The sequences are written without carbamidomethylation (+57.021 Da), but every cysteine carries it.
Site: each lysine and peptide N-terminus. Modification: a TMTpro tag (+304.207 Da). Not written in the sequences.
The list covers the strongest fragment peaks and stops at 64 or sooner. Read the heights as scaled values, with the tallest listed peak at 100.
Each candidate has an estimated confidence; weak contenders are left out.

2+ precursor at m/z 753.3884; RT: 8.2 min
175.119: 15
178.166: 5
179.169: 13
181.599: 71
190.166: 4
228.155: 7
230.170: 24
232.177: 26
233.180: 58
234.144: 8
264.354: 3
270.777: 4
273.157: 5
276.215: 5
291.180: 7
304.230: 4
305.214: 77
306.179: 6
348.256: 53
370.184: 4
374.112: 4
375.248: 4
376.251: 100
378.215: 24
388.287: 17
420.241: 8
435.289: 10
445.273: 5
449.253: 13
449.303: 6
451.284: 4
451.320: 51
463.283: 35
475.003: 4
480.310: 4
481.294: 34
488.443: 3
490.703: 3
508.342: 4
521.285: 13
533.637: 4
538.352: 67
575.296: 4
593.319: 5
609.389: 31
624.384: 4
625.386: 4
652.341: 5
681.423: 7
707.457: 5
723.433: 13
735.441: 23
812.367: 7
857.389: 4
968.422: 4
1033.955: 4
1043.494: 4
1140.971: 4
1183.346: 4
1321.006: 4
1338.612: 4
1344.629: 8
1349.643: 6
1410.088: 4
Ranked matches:
#1 ASGCCQSK [0.85]
#2 none of these [0.15]
Mods: only the fixed ones
Error: -0.1 ppm
Matched intensity: 42%
Cleavages seen: 4 of 7
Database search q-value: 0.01
Taxon: Mus musculus
Observed mass: 1504.762 Da
Order not fixed by the main ion series: G3-Q6
What each peak is: b1 = 376.251; tag ion = 305.214; y2 = 538.352; a1 = 348.256; y1 = 451.320; b2 = 463.283; a2 = 435.289; b2-H2O = 445.273; b6 = 968.422; y6 = 1043.494

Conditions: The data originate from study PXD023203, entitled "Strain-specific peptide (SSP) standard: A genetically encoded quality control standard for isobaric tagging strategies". This one is from Mus musculus. Sample conditions: material: liver; mixed channels: liver from 8 mouse strains (129S1/SvImJ, A/J, C57BL/6J, CAST/EiJ, NOD/ShiLtJ, NZO/HlLtJ, PWK/PhJ, WSB/EiJ). Enzyme used for proteolysis: trypsin. Instrument and fragmentation method: Orbitrap Eclipse, HCD.